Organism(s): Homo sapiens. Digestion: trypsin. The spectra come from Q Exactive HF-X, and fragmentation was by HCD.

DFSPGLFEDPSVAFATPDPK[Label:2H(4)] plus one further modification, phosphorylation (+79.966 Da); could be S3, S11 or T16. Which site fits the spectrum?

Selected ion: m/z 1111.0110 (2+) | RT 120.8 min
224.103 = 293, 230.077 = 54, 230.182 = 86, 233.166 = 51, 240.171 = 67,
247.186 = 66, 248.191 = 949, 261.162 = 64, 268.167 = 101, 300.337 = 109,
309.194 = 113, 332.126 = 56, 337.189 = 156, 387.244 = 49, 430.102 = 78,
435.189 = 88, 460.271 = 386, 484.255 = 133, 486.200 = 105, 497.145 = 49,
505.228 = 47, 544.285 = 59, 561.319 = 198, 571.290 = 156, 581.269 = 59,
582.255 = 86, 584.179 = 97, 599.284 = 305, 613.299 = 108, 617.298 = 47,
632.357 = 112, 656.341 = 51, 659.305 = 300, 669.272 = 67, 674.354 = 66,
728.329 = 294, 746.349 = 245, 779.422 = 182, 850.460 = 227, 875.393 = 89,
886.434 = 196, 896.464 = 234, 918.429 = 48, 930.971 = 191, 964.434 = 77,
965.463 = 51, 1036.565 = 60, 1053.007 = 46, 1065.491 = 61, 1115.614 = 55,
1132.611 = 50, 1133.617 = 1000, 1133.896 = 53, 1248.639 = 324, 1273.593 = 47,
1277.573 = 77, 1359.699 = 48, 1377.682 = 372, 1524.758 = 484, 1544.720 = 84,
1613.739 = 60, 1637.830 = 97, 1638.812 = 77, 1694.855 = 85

S3 is the site: DFS[Phospho]PGLFEDPSVAFATPDPK[Label:2H(4)]. Agreement with y_11 at 1133.617, y_13 at 1377.682 and y_14 at 1524.758 is found for S3 but not for S11. Compatible with y_11 at 1133.617, y_13 at 1377.682 and y_14 at 1524.758: S3. Not compatible: T16.

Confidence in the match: confident
Peak annotations: y_2-H2O at 230.18, LF-CO internal at 233.17, y_2 at 248.19, LF internal at 261.16, PGL internal at 268.17, b_3-H3PO4 at 332.13, b_3 at 430.10, y_4 at 460.27, b_5-H3PO4 at 486.20, LFED internal at 505.23, y_5-NH3 at 544.29, y_5 at 561.32, b_5 at 584.18, b_6-H3PO4 at 599.28, y_6 at 632.36, PGLFED internal at 659.31, b_7-H3PO4 at 746.35, y_7 at 779.42, y_8 at 850.46, b_8-H3PO4 at 875.39, y_17++ at 896.46, y_18-H3PO4++ at 930.97, y_10 at 1036.57, y_11-H2O at 1115.61, y_11 at 1133.62, y_12 at 1248.64, b_12-H3PO4 at 1273.59, y_13 at 1377.68, y_14 at 1524.76, y_15 at 1637.83, y_16 at 1694.86